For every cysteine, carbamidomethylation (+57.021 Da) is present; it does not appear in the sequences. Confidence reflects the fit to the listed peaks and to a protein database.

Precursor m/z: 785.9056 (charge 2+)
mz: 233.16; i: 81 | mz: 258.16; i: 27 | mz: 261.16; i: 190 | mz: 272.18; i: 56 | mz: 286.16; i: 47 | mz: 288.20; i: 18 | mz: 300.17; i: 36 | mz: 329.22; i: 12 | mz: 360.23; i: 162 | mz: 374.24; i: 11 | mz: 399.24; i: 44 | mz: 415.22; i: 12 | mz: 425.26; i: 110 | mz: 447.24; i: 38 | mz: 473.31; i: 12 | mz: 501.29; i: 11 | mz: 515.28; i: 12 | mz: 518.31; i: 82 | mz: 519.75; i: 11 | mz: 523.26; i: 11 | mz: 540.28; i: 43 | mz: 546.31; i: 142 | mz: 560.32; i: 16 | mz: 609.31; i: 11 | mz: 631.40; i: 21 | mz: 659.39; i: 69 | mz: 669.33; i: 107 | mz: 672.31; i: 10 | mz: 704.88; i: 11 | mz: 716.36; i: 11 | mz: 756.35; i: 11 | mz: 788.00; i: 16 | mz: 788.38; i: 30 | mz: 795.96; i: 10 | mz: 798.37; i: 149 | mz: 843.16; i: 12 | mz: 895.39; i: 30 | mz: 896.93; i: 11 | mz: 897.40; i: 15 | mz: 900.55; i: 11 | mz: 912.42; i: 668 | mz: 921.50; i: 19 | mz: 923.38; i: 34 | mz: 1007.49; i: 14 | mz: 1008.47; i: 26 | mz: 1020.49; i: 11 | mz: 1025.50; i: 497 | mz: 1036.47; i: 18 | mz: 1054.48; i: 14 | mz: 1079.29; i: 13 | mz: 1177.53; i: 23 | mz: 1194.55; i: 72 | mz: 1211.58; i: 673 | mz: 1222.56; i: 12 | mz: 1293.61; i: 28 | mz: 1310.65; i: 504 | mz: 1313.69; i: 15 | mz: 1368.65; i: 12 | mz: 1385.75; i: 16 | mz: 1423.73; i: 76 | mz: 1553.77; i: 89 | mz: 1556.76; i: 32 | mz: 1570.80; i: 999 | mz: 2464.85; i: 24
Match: FLSKLSEYQDVNK - medium
Interpreted peaks:
- a2, 233.16
- b2, 261.16
- y3, 360.23
- y7, 895.39
- b10-NH3, 1194.55
- b10, 1211.58
- b11-NH3, 1293.61
- b11, 1310.65
- y12, 1423.73
- prec, 1570.80

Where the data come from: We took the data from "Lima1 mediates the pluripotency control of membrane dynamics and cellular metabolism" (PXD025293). Sample: Mus musculus. Sample details: treatment: proximity-dependent biotinylation of Lima1 interactors; extract: anti-biotin antibody enrichment of biotinylated peptides. Protease for the digest: trypsin. Acquisition instrument: timsTOF Pro. Processing: isotope clusters collapsed and converted to charge 1; other peaks left as measured.